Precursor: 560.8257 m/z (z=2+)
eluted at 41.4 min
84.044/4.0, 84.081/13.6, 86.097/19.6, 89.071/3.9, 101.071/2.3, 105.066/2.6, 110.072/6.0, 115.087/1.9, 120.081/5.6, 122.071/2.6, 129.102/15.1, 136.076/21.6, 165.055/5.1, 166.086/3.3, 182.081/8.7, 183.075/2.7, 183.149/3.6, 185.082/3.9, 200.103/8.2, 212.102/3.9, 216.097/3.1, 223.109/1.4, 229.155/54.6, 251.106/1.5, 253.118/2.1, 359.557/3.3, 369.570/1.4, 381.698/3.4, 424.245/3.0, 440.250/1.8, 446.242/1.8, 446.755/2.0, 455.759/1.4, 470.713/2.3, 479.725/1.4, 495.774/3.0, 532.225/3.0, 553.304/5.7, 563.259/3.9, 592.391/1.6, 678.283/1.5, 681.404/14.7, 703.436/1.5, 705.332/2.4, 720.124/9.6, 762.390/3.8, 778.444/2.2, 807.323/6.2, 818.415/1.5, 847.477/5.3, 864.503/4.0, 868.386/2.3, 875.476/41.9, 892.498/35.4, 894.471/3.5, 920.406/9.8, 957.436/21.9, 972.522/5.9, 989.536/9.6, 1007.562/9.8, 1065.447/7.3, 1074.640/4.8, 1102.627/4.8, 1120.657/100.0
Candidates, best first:
- LPRGEKPNPL (99%)
Modifications: none
Molecular formula: C50H85N15O14
Monoisotopic mass: 1119.6400 Da
Precursor error: -2.8 ppm
Backbone bonds with an ion: 5 of 9
From protein: Platelet-activating factor acetylhydrolase IB subunit alpha2 (PAFAH1B2, P68402)
Position in protein: 140-149
Annotated peaks: {"229.155": "y2", "440.250": "y4", "455.759": "y8²⁺", "1007.562": "y9", "553.304": "b5", "681.404": "b6", "892.498": "b8", "446.755": "b8²⁺", "495.774": "y9-NH3²⁺", "875.476": "b8-NH3", "972.522": "b9-NH3", "183.149": "a2", "864.503": "a8", "84.044": "E-H2O immonium", "84.081": "K-NH3 immonium", "86.097": "L/I immonium"}

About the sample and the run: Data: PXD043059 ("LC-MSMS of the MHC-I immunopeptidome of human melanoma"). The sample derives from Homo sapiens. Sample details: extract: MHC class I immunoprecipitated peptides. Prep note: protease digestion skipped. Run on orbitrap.